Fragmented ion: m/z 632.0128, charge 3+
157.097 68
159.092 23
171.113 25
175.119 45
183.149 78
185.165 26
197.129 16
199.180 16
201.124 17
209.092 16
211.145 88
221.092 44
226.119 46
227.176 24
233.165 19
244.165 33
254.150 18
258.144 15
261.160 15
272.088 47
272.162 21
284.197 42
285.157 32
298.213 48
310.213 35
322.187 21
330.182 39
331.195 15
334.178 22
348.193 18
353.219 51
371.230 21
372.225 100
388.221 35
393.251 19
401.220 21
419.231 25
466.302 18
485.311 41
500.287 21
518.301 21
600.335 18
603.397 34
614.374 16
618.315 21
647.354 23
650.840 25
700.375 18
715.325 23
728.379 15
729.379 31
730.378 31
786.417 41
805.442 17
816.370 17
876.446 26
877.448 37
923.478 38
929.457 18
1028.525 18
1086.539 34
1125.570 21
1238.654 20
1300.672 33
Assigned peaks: 372.225 = y3, 157.097 = b2, 485.311 = y4, 786.417 = y6, 923.478 = y7, 310.213 = int(PLV), 1086.539 = y8, 1300.672 = y10, 285.157 = b3, 650.840 = y10 2+, 159.092 = immonium W, 600.335 = y5, 700.375 = y11 2+, 805.442 = y13 2+, 258.144 = y2-NH3
Peptide matches:
1. GVQPLVTLYHWDLPQK: almost certain
Molecular formula: C90H136N22O23 | Monoisotopic mass: 1893.0149 Da | Bond coverage: 10 of 15 | Stretches of unproven order: G1-V2, P4-L5, T7-L8, P14-K16

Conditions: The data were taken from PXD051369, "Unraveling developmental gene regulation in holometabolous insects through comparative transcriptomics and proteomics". Origin (species): Bombyx mori. Cryo-milled whole animals lysed in LDS/DTT, short NuPAGE gel run, in-gel trypsin digestion, C18 StageTips; 50 cm C18 nanoLC, Orbitrap Exploris 480, positive mode, top-20 DDA; MaxQuant LFQ. Sample conditions: material: whole animal; time: egg, freshly laid (white); stage: egg. Digested with trypsin. Acquisition: HCD on Orbitrap Exploris 480.